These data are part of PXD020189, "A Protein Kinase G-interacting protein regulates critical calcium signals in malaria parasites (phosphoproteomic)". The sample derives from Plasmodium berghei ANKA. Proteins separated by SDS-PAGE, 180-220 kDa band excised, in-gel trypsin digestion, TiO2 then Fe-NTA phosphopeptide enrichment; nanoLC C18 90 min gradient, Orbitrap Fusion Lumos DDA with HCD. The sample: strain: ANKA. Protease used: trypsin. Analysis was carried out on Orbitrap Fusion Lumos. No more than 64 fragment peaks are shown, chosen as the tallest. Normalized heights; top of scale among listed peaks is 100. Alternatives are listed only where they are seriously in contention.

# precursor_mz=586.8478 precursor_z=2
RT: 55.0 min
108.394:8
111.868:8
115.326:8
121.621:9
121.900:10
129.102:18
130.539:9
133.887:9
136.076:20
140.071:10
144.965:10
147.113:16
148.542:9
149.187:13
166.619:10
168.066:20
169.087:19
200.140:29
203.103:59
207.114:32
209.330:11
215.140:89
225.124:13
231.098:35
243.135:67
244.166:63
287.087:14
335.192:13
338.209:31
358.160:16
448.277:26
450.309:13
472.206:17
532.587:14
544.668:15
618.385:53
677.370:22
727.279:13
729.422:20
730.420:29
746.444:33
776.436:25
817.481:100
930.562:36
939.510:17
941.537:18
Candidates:
* ELIAQGISTLK | 99%
Elemental formula: C52H93N13O17 | Calculated mass: 1171.6812 Da | Precursor mass error: -0.2 ppm | Matched intensity: 45% | Cleavages seen: 6 of 10 | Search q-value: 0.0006 | Source protein: Eukaryotic translation initiation factor 3 subunit C (PBANKA_0604800, A0A509AGV6) | Residues: 638-648 | Organism: Plasmodium berghei | Neutral mass: 1171.681 Da | Residues the ladder does not order: E1-L2, G6-I7, S8-L10
Fragment assignments: y(8) at 817.481, a(2) at 215.140, b(2) at 243.135, y(6) at 618.385, y(9) at 930.562, y(7) at 746.444, b(3)-H2O at 338.209, y(4) at 448.277, y(7)-NH3 at 729.422, y(1)-H2O at 129.102, y(1) at 147.113, b(2)-H2O at 225.124